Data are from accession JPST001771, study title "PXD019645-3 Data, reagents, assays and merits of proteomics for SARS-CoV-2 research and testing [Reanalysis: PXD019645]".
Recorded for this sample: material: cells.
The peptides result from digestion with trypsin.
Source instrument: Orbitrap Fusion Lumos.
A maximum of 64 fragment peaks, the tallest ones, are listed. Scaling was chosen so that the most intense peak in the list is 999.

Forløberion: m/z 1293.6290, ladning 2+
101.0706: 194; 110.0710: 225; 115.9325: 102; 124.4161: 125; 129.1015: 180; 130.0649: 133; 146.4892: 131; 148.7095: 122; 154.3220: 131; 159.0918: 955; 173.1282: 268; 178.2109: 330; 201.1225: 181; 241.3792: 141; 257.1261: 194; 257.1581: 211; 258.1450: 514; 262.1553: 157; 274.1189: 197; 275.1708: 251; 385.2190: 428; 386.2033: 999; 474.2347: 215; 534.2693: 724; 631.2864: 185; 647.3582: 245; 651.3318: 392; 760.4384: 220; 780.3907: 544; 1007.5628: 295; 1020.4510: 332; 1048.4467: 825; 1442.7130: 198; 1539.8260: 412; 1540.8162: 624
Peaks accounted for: 101.0706 [imm(Q)], 110.0710 [imm(H)], 129.1015 [y1-18], 159.0918 [imm(W)], 173.1282 [a2], 201.1225 [b2], 257.1261 [QQ internal], 258.1450 [y2-17], 274.1189 [WS internal], 275.1708 [y2], 385.2190 [y3-18], 386.2033 [y3-17], 474.2347 [b4], 534.2693 [y4], 647.3582 [y5], 760.4384 [y6], 1539.8260 [y14], 1540.8162 [y14 13C]
Putative IDs:
1. SIWSSSMMHPGPSALEQLLMQQK (confidence 90%)
PTMs: none
Formula: C112H180N30O34S3
Calculated mass: 2585.2440 Da
Mass error: -0.2 ppm
Matched intensity: 62%
Backbone bonds with an ion: 7 of 22